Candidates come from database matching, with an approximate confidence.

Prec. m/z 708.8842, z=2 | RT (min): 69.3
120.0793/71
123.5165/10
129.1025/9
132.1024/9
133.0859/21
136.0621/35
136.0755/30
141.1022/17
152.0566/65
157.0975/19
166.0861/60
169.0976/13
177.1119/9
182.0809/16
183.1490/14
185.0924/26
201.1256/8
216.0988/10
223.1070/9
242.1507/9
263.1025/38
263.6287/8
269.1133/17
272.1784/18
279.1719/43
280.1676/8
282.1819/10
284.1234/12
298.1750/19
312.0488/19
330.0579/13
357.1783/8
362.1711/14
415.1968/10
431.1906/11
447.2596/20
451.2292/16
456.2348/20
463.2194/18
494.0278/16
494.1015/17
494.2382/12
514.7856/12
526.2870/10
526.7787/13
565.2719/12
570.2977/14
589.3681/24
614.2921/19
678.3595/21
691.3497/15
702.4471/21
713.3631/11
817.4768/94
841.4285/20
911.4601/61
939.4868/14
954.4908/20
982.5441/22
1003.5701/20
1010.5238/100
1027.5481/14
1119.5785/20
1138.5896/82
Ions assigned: y1 +F at 166.0861, y2 +L at 279.1719, y9 at 1119.5785, b2 +SP at 185.0924, b3 +L at 298.1750, b8 at 911.4601, b8²⁺ at 456.2348, b9 +V at 1010.5238, b10 +Q at 1138.5896, y8-NH3 at 939.4868, b3-H2O at 280.1676, a2 at 157.0975, internal EVQ at 357.1783, internal LAHE at 451.2292, internal HEVQ at 494.2382, imm. F at 120.0793, imm. Y at 136.0755
Likeliest peptide: SPLYLAHEVQLF (0.99)
Molecular formula: C68H101N15O18
Theoretical neutral mass: 1415.7449 Da
Precursor error: +6.3 ppm
Share of listed intensity explained: 42%
Bond coverage: 6 of 11
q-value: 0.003
Protein: Lymphotoxin-alpha (LTA, P01374)
Species: Homo sapiens
Order not fixed by the main ion series: S1-P2, Y4-E8

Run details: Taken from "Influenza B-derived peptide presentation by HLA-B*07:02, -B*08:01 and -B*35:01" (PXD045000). The sample was obtained from Homo sapiens. The sample: strain: C1R.B*35:01; material: B-lymphoblastoid cells; genotype: transfected with HLA-B*35:01; treatment: uninfected; extract: HLA class I peptides immunopurified with W6/32 antibody; fraction: pool 1. Note that the peptides were measured with no protease digestion. The mass spectrometer used for acquisition was Q Exactive.